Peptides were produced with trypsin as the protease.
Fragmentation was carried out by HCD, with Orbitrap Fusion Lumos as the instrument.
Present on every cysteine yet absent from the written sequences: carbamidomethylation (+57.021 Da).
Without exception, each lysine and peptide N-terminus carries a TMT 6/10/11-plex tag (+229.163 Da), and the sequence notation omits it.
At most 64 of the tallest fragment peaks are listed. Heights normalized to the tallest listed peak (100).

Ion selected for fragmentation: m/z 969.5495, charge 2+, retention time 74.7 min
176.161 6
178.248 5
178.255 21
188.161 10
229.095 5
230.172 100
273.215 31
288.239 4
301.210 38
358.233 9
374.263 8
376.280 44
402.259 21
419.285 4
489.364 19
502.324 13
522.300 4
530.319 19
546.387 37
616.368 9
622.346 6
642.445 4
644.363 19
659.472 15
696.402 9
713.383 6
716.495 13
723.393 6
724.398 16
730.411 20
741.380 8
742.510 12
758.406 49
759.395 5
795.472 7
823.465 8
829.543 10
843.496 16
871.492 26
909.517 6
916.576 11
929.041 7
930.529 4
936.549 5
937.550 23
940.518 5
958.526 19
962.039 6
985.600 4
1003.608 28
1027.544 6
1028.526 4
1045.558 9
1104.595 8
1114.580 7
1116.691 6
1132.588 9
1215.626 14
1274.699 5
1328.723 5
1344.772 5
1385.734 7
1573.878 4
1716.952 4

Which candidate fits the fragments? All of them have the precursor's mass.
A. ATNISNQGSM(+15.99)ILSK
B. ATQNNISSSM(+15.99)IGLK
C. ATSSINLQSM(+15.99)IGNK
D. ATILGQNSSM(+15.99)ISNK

(B)
The counts of b and y ions that match are 4 for A, 13 for B, 3 for C and 3 for D.

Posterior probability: 0.99
Ion assignments: y1 376.28 | y2 489.36 | y3 546.39 | y4 659.47 | b1 301.21 | b2 402.26 | b3 530.32 | b4 644.36 | b5 758.41 | b6 871.49 | b7 958.53 | b8 1045.56 | b9 1132.59 | y4-NH3 642.45 | y5-CH4SO 742.51 | y6-CH4SO 829.54 | y7-CH4SO 916.58 | y8-CH4SO 1003.61 | y9-CH4SO 1116.69 | b5-NH3 741.38 | b7-H2O 940.52 | b8-H2O 1027.54 | b8-NH3 1028.53 | b9-H2O 1114.58 | b10-CH4SO 1215.63 | b12-CH4SO 1385.73 | a1 273.22 | a2 374.26 | a3 502.32 | a4 616.37 | a5 730.41 | a6 843.50 | a7 930.53 | a9 1104.60 | p-CH4SO²⁺ 937.55 | internal-NN 229.10 | whole tag 230.17